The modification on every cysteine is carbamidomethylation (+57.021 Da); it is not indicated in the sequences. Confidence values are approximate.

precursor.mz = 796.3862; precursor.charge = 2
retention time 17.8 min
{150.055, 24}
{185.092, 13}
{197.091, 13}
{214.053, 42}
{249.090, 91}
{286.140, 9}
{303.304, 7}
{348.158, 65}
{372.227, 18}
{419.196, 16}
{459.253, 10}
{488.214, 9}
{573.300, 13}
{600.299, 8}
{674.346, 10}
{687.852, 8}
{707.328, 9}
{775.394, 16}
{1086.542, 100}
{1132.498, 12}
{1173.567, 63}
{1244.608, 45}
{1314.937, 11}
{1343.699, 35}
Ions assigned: [(185.092, "b2-CH4SO"), (249.090, "b2"), (348.158, "b3"), (372.227, "y4"), (419.196, "b4"), (459.253, "y5"), (488.214, "b5-H2O"), (573.300, "y6"), (674.346, "y7"), (775.394, "y8"), (1086.542, "y11"), (1173.567, "y12"), (1244.608, "y13")]
Best candidate: TM[Oxidation]VASPDVTTNSPAGK
Estimated confidence: confident
Other possibilities: -
Mods: oxidation on M2
Calculated monoisotopic mass: 1590.7559 Da
Backbone bonds with an ion: 9 of 15
Protein: NADPH-protochlorophyllide oxidoreductase (LOC104224690, A0A1U7WK94)
Position in protein: 64-79
Order not fixed by the main ion series: T1-M2, P6-V8, P13-K16

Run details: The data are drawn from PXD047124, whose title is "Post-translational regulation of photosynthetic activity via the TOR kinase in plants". Source species: Nicotiana benthamiana. Sample conditions: material: leaf; treatment: biotin labelling; time: 30 min; extract: streptavidin enrichment of biotinylated proteins. The peptides come from proteins digested with trypsin. The measurements used Q Exactive as the mass spectrometer and HCD for fragmentation.